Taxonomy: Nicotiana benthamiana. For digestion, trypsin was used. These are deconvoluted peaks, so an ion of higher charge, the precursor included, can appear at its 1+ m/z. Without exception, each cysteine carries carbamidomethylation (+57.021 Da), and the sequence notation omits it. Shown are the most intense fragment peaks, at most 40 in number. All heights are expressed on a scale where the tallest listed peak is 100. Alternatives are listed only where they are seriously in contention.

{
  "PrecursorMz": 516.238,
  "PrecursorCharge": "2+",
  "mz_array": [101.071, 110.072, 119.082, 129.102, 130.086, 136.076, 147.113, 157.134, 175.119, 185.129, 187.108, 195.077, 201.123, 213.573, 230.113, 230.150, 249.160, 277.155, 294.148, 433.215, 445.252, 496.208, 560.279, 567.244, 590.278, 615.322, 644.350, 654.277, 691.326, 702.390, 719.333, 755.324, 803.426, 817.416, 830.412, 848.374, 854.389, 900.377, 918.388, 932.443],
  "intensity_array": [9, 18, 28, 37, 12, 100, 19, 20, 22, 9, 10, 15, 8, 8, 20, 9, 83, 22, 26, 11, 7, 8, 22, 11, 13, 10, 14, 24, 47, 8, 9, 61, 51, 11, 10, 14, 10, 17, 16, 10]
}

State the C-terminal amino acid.
Lysine [K].

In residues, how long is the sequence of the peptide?
It has 9 residues.

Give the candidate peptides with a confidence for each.
IYTSASDM[Oxidation]K 0.99

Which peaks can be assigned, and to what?
m/z 136.076: imm(Y)
m/z 249.160: a2
m/z 755.324: y7
m/z 691.326: y7-CH4SO
m/z 129.102: y1-H2O
m/z 294.148: y2
m/z 654.277: y6
m/z 277.155: b2
m/z 147.113: y1
m/z 900.377: y8-H2O
m/z 918.388: y8
m/z 590.278: y6-CH4SO
m/z 130.086: y1-NH3
m/z 567.244: y5
m/z 854.389: y8-CH4SO
m/z 230.150: y2-CH4SO
m/z 496.208: y4

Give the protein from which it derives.
tRNA (guanine(26)-N(2))-dimethyltransferase (LOC104214318, A0A1U7V205, Nicotiana sylvestris), residues 313 to 321; it is shared, with other genes numbering 2.